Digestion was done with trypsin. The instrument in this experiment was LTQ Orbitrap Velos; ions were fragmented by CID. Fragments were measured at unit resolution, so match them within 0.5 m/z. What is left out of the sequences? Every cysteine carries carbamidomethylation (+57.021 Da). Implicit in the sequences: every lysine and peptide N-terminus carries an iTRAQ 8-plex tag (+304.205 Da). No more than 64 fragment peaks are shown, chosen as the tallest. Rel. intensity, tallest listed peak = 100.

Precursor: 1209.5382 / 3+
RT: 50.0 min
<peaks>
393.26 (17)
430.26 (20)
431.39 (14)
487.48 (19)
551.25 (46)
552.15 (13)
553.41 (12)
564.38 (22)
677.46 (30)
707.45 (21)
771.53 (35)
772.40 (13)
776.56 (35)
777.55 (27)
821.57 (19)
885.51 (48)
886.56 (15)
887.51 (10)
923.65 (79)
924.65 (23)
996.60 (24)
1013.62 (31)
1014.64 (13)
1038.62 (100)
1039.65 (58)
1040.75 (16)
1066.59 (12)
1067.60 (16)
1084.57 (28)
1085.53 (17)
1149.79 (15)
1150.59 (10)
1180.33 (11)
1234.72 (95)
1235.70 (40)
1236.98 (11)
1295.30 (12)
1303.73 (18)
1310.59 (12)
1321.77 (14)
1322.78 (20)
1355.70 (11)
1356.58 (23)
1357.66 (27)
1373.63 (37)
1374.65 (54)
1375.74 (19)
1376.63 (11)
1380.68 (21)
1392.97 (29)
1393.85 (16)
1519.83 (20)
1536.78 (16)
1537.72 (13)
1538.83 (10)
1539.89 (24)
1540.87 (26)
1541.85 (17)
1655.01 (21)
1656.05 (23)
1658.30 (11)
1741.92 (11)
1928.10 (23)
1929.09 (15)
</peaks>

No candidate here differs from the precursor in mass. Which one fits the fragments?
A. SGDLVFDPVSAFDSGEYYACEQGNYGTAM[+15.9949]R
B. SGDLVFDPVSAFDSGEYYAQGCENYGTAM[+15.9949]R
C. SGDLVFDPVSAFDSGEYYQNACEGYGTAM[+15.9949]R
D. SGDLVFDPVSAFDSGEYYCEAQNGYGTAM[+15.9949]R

D
b and y ions matched in the spectrum: 19 for A, 17 for B, 18 for C and 21 for D.

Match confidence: 99%
Peak annotations:
393.26  y3+
551.25  y5+
552.15  y5+ iso1
564.38  b3+
677.46  b4+
771.53  y7+
772.40  y7+ iso1
776.56  b5+
885.51  y8+
886.56  y8+ iso1
923.65  b6+
924.65  b6+ iso1
996.60  y9-NH3+
1013.62  y9+
1014.64  y9+ iso1
1038.62  b7+
1039.65  b7+ iso1
1066.59  y10-H2O+
1067.60  y10-NH3+
1084.57  y10+
1085.53  y10+ iso1
1234.72  b9+
1235.70  b9+ iso1
1295.30  y23++
1303.73  b10-H2O+
1321.77  b10+
1355.70  y12-H2O+
1356.58  y12-NH3+
1373.63  y12+
1536.78  y13+
1537.72  y13+ iso1
1539.89  b12+
1540.87  b12+ iso1
1655.01  b13+
1656.05  b13+ iso1
1741.92  b14+
1928.10  b16+
1929.09  b16+ iso1